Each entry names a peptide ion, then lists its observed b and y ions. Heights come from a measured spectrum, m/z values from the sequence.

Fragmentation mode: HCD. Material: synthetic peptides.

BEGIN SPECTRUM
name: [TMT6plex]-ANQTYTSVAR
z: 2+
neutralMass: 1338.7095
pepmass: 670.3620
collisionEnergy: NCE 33
m/z (Th),I,assignment
175.119,100,y1
301.207,29,b1
543.309,29,b3
644.357,24,b4
807.420,22,b5
908.468,18,b6
925.474,18,y8
995.500,60,b7
1039.517,40,y9
1094.568,15,b8
1165.605,33,b9
END SPECTRUM

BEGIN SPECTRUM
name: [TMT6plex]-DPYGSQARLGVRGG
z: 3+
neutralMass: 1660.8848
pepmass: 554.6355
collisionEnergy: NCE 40
m/z (Th),I,assignment
133.061,4,y2
289.162,10,y3
345.197,48,b1
388.230,2,y4
393.241,2,y8^2
442.250,15,b2
445.252,14,y5
500.786,1,y10^2
529.297,4,y11^2
552.785,5,b8^2
558.336,15,y6
605.313,9,b3
610.828,3,y12^2
637.838,7,b10^2
659.355,100,y13^2
662.335,14,b4
687.372,5,b11^2
749.367,6,b5
877.425,2,b6
948.462,1,b7
END SPECTRUM

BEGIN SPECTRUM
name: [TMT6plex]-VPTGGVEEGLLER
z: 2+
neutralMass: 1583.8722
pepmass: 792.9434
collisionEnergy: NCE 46
m/z (Th),I,assignment
175.119,100,y1
304.162,13,y2
329.239,69,b1
417.246,10,y3
426.291,2,b2
527.339,3,b3
530.330,6,y4
584.361,4,b4
587.351,44,y5
641.382,28,b5
716.394,20,y6
740.450,11,b6
845.436,6,y7
869.493,7,b7
944.505,3,y8
998.536,3,b8
1001.526,4,y9
1055.557,5,b9
1058.548,9,y10
1159.595,7,y11
1256.648,16,y12
END SPECTRUM

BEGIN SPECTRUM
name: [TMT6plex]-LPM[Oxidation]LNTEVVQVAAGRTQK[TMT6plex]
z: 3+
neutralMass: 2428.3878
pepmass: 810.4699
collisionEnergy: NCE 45
m/z (Th),I,assignment
343.254,100,b1
376.276,46,y1
440.307,7,b2
480.793,5,y7^2
504.334,18,y2
530.327,4,y8^2
587.342,16,b3
594.357,7,y9^2
605.382,19,y3
643.891,9,y10^2
693.425,8,y11^2
700.427,6,b4
757.946,11,y12^2
808.470,5,y13^2
814.469,6,b5
818.505,9,y5
865.492,6,y14^2
889.542,14,y6
915.517,3,b6
922.034,3,y15^2
960.579,33,y7
963.538,4,b16^2
1044.560,8,b7
1059.647,25,y8
1143.628,4,b8
1187.706,29,y9
1286.774,30,y10
1385.843,14,y11
1514.885,7,y12
1615.933,5,y13
1729.976,3,y14
END SPECTRUM

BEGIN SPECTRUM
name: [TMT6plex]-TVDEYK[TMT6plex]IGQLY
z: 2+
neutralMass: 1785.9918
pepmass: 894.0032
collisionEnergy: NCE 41
m/z (Th),I,assignment
182.081,4,y1
295.165,3,y2
331.218,52,b1
430.286,21,b2
545.313,100,b3
597.842,34,b6^2
654.384,7,b7^2
674.356,56,b4
682.895,11,b8^2
746.924,12,b9^2
803.466,1,b10^2
837.419,27,b5
950.587,6,y6
1113.651,2,y7
1194.677,2,b6
1242.693,2,y8
1357.720,1,y9
END SPECTRUM

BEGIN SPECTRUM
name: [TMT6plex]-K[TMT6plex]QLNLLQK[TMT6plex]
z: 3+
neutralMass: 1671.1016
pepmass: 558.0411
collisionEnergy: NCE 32
m/z (Th),I,assignment
358.247,33,b2^2
376.276,67,y1
414.789,33,b3^2
471.810,100,b4^2
504.334,100,y2
528.352,100,b5^2
584.895,67,b6^2
617.418,67,y3
844.545,33,y5
END SPECTRUM

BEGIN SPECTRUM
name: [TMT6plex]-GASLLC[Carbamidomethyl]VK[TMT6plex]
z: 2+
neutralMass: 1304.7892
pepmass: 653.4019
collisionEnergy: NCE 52
m/z (Th),I,assignment
287.192,55,b1
358.229,56,b2
376.276,21,y1
445.261,100,b3
475.344,6,y2
558.345,35,b4
635.375,5,y3
671.429,9,b5
748.459,2,y4
831.460,2,b6
END SPECTRUM

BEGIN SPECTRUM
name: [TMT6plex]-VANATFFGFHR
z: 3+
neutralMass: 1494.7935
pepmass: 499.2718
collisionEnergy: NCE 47
m/z (Th),I,assignment
156.593,2,y2^2
175.119,45,y1
230.127,2,y3^2
258.638,1,y4^2
312.178,12,y2
329.239,51,b1
400.276,53,b2
459.246,7,y3
514.319,100,b3
516.268,33,y4
585.356,33,b4
663.336,23,y5
686.403,11,b5
810.405,8,y6
911.452,1,y7
END SPECTRUM

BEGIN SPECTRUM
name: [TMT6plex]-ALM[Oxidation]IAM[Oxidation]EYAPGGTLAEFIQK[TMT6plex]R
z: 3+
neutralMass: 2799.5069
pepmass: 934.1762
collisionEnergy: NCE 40
m/z (Th),I,assignment
175.119,22,y1
301.207,54,b1
330.721,1,y3^2
387.263,2,y4^2
414.291,56,b2
460.798,19,y5^2
525.319,4,y6^2
532.377,7,y2
560.837,6,y7^2
561.327,62,b3
617.379,12,y8^2
660.435,12,y3
667.903,4,y9^2
674.411,38,b4
696.414,8,y10^2
724.925,6,y11^2
745.448,47,b5
773.451,100,y12^2
808.970,21,y13^2
890.501,10,y14^2
892.483,9,b6
920.588,26,y5
955.023,5,y15^2
1021.526,14,b7
1049.630,20,y6
1120.668,37,y7
1184.589,5,b8
1233.752,17,y8
1255.626,5,b9
1334.799,7,y9
1391.821,16,y10
1448.842,19,y11
1545.895,84,y12
1616.932,15,y13
1779.995,4,y14
1909.038,2,y15
END SPECTRUM

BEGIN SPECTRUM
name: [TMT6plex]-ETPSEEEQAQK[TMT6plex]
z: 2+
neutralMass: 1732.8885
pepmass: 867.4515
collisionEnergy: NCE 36
m/z (Th),I,assignment
359.213,100,b1
376.276,58,y1
460.260,96,b2
504.334,54,y2
575.371,36,y3
773.388,39,b5
832.473,18,y5
902.430,17,b6
961.515,19,y6
1031.473,19,b7
1159.532,42,b8
1274.643,78,y9
1358.627,18,b10
1375.690,16,y10
END SPECTRUM

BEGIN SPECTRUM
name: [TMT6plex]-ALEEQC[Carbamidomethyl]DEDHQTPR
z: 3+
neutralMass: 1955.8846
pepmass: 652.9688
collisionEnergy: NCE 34
m/z (Th),I,assignment
175.119,71,y1
272.172,76,y2
301.207,24,b1
319.672,86,y5^2
373.219,81,y3
377.186,33,y6^2
414.291,43,b2
441.707,14,y7^2
499.220,24,y8^2
501.278,90,y4
543.334,86,b3
638.337,90,y5
672.377,100,b4
728.814,24,b10^2
753.364,33,y6
792.844,43,b11^2
800.435,62,b5
843.367,38,b12^2
882.406,29,y7
997.433,33,y8
1075.493,33,b7
1157.464,19,y9
END SPECTRUM

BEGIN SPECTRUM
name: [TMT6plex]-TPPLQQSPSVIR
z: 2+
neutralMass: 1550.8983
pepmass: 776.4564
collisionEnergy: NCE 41
m/z (Th),I,assignment
175.119,59,y1
288.203,14,y2
331.218,100,b1
387.271,6,y3
428.271,4,b2
457.756,1,y8^2
474.303,3,y4
525.323,1,b3
562.825,7,y10^2
571.356,40,y5
611.351,32,y11^2
638.407,22,b4
658.388,32,y6
766.466,17,b5
786.447,30,y7
894.525,7,b6
914.505,33,y8
981.557,8,b7
1027.589,21,y9
1124.642,45,y10
1165.641,2,b9
1221.695,89,y11
END SPECTRUM

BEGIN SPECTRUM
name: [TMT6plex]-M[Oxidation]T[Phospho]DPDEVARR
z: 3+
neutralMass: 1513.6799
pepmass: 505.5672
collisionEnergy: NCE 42
m/z (Th),I,assignment
175.119,29,y1
251.166,13,y4^2
315.688,43,y5^2
331.220,2,y2
373.201,5,y6^2
377.206,3,b1
402.257,6,y3
421.728,100,y7^2
479.241,3,y8^2
630.368,2,y5
745.395,2,y6
END SPECTRUM

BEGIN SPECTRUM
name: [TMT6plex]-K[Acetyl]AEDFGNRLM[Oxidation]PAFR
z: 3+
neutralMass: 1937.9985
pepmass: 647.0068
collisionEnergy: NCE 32
m/z (Th),I,assignment
175.119,30,y1
245.642,2,y4^2
322.187,2,y2
358.195,2,b4^2
400.276,13,b1
471.313,6,b2
490.277,16,y4
595.312,10,b8^2
600.355,10,b3
612.819,51,y10^2
637.313,3,y5
651.854,5,b9^2
670.332,2,y11^2
715.382,100,b4
725.372,8,b10^2
750.397,4,y6
770.372,3,y13^2
809.416,3,b12^2
862.451,5,b5
882.951,4,b13^2
919.472,3,b6
1033.515,2,b7
END SPECTRUM